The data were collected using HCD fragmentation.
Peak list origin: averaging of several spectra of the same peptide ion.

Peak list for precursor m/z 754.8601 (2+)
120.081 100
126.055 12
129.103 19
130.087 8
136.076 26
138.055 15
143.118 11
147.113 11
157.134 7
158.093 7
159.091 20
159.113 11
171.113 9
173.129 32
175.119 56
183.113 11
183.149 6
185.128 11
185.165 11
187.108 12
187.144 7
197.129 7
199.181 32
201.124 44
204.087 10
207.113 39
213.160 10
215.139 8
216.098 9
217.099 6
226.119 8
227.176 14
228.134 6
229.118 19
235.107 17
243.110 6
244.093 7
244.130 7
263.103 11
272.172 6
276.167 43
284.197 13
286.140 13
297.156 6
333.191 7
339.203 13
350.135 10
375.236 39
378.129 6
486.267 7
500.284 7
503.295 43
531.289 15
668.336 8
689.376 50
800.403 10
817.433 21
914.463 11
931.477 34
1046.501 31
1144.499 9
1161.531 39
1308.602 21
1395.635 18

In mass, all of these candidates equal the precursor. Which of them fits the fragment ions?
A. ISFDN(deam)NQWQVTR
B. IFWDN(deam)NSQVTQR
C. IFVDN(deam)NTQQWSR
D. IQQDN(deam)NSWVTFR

Best fit: A
Series b and y, matched ions: 12 for A, 3 for B, 2 for C and 2 for D.

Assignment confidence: almost certain, 98%
Peak annotations:
mz,ion
120.081,imm. F
158.093,y1-NH3
159.091,imm. W
173.129,a2
175.119,y1
183.113,b2-H2O
201.124,b2
207.113,internal SF-CO
217.099,internal SF-H2O
228.134,internal QV
235.107,internal SF
243.110,internal NQ
263.103,internal FD
276.167,y2
350.135,internal SFD
375.236,y3
378.129,internal FDN(deam)
486.267,y4-NH3
503.295,y4
689.376,y5
800.403,y6-NH3
817.433,y6
931.477,y7
1046.501,y8
1144.499,y9-NH3
1161.531,y9
1308.602,y10
1395.635,y11